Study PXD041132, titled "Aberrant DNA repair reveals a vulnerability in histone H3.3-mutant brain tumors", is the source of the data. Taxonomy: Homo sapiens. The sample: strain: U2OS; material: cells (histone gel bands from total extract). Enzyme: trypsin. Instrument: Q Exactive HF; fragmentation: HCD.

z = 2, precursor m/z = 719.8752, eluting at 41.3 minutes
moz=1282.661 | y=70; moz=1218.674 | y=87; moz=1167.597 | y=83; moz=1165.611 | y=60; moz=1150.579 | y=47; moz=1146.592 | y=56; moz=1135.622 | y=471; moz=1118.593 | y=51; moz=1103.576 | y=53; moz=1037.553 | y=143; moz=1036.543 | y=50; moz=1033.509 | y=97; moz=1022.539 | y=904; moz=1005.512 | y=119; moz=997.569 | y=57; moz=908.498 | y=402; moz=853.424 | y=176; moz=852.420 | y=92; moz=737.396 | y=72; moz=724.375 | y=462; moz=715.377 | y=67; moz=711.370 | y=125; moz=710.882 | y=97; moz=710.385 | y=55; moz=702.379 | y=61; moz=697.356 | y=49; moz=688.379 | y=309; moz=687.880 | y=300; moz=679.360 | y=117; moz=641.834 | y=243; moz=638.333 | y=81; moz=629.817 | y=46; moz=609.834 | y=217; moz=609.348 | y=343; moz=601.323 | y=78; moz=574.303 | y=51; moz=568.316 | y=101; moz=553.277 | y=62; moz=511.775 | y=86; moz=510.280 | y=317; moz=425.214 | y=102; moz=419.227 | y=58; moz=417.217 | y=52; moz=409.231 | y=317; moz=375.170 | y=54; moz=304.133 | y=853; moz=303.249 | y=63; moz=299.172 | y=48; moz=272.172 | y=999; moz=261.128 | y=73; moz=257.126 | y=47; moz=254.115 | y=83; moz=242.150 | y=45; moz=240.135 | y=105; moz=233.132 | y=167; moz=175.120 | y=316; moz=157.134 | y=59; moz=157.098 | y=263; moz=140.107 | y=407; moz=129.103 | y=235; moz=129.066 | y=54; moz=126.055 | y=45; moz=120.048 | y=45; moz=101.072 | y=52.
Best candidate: GVM[Oxidation]INK[Propionyl]DVTHPR
Match probability: 90%
PTMs: oxidation on M3 and propionylation on K6
Molecular formula: C61H103N19O19S
Theoretical neutral mass: 1437.7398 Da
From protein: T-complex protein 1 subunit gamma (CCT3, P49368)
Location: 217-228
Species: Homo sapiens
Measured neutral mass: 1437.736 Da
Stretches of unproven order: G1-V2
Annotation:
272.172,y_2
1022.539,y_8
304.133,b_3
1135.622,y_9
724.375,y_6
908.498,y_7
609.348,y_5
409.231,y_3
510.280,y_4
175.120,y_1
688.379,prec-CH4SO 2+ M+1
687.880,prec-CH4SO 2+
157.098,b_2
641.834,y_10 2+
129.103,a_2
609.834,y_10-CH4SO 2+
233.132,internal M[Oxidation]I-CO
711.370,prec-NH3 2+
1005.512,y_8-NH3
240.135,b_3-CH4SO
568.316,y_9 2+
511.775,y_8 2+
261.128,internal M[Oxidation]I
1282.661,y_10
715.377,b_6
375.170,internal M[Oxidation]IN
417.217,b_4
1118.593,y_9-NH3
299.172,internal NK[Propionyl]